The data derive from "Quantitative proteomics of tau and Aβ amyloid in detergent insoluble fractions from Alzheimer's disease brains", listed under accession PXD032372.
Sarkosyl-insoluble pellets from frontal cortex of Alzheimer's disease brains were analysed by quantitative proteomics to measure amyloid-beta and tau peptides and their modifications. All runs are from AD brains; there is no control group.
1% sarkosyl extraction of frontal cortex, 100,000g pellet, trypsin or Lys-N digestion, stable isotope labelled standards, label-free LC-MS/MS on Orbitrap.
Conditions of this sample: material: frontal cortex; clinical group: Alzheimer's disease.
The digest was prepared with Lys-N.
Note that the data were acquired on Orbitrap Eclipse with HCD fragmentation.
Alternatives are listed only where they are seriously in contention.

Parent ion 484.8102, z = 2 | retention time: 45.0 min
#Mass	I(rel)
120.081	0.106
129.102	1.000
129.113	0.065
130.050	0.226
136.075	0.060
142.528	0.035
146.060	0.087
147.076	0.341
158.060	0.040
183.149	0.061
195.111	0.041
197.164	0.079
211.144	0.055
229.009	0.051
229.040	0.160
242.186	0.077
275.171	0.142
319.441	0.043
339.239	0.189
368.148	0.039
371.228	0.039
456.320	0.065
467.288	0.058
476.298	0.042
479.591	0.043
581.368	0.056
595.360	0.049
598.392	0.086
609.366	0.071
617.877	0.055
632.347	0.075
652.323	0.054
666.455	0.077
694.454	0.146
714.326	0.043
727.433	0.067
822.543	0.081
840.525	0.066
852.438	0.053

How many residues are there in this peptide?
Length: 8 residues.

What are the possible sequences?
KLELPLKQ
Confidence: 99%
Alternatives: n/a

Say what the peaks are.
130.050 = y1-NH3, 147.076 = y1, 242.186 = b2, 275.171 = y2, 339.239 = int PLK, 371.228 = b3, 467.288 = b4-NH3, 476.298 = precursor-NH3²⁺, 581.368 = b5, 598.392 = y5, 666.455 = a6, 694.454 = b6, 727.433 = y6, 822.543 = b7, 840.525 = y7

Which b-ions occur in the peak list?
b2, b3, b5, b6 and b7.

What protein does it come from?
Cullin-5 (CUL5, Q93034), residues 384 to 391.